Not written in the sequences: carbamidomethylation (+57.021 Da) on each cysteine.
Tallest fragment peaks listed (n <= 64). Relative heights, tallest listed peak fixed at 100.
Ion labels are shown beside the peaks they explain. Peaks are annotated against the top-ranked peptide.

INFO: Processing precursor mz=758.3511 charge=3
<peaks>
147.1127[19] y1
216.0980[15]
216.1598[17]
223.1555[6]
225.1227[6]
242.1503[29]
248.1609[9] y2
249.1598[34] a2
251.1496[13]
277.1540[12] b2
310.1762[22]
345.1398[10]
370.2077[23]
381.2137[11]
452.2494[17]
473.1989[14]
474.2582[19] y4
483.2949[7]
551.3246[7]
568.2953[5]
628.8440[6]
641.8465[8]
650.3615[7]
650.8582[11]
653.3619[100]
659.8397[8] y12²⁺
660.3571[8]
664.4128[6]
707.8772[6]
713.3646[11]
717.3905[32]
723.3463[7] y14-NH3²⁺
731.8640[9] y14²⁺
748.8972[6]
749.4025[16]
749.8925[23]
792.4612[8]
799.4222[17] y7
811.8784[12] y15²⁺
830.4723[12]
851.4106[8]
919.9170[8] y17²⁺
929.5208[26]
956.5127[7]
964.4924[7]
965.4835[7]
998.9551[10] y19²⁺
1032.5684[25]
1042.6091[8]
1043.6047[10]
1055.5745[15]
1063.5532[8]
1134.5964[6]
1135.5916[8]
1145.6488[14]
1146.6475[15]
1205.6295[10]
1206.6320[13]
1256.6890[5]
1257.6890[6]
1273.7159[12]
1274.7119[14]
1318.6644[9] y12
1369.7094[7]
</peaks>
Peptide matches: {"YLSASECGSPIDGHPEVPETK": "fairly confident"}
Modifications: only the fixed ones | Molecular formula: C97H149N25O36S | Calculated mass: 2272.0318 Da | Mass error: -0.1 ppm | Share of listed intensity explained: 20% | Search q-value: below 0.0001 | From protein: Actin filament-associated protein 1-like 2 (AFAP1L2, Q17R10) | Protein positions: 301-321 | Measured neutral mass: 2272.031 Da | Order taken from the database: Y1-L2, S3-A4, S5-E6, G8-S9, P10-H14, P15-V17, P18-E19
Likely interfering peptide: TNEQIHQLVAAYK [z=2] - 216.0980 -> b2; 310.1762 -> y2; 345.1398 -> b3; 381.2137 -> y3; 452.2494 -> y4; 473.1989 -> b4; 792.4612 -> y7; 929.5208 -> y8; 964.4924 -> b8; 1042.6091 -> y9; 1063.5532 -> b9; 1134.5964 -> b10; 1205.6295 -> b11

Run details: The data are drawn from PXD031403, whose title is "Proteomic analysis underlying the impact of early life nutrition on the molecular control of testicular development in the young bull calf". The sample was taken from Bos taurus. The sample: material: testes parenchyma. The peptides result from digestion with trypsin. Note that the data were acquired on Q Exactive with HCD fragmentation.